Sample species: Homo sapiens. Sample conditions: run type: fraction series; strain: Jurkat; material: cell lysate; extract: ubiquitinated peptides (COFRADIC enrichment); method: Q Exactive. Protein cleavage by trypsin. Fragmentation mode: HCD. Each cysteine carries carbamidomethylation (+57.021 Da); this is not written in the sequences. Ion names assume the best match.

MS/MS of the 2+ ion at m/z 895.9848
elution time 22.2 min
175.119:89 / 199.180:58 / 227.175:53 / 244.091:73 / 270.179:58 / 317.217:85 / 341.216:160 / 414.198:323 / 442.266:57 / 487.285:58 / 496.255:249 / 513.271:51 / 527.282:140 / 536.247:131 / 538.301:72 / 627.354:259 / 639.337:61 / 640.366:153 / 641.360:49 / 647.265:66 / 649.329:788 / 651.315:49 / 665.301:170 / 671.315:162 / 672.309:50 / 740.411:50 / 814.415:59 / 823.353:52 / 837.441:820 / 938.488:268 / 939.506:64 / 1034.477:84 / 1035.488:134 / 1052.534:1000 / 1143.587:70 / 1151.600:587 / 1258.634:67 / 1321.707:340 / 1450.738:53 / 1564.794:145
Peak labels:
- y9, 1052.53
- y7, 837.44
- y10, 1151.60
- y11, 1321.71
- internal-NEK[+42.0106], 414.20
- y8, 938.49
- b3, 341.22
- b5, 640.37
- y13, 1564.79
- internal-LNEK[+42.0106], 527.28
- y1, 175.12
- internal-NE, 244.09
- y4, 538.30
- y5, 639.34
- a2, 199.18
- internal-K[+42.0106]V, 270.18
- b2, 227.18
- y12, 1450.74
Top hit: ILNEK[+42.0106]VNTPTTTVYR
P(correct): 0.99
Mods: acetylation on K5 | Share of listed intensity explained: 61% | Bond coverage: 10 of 14 | From protein: Threonine--tRNA ligase 1, cytoplasmic (TARS1, P26639) | Residues: 239-253 | Species: Homo sapiens | Observed mass: 1789.955 Da | Stretches of unproven order: P9-T10, T12-Y14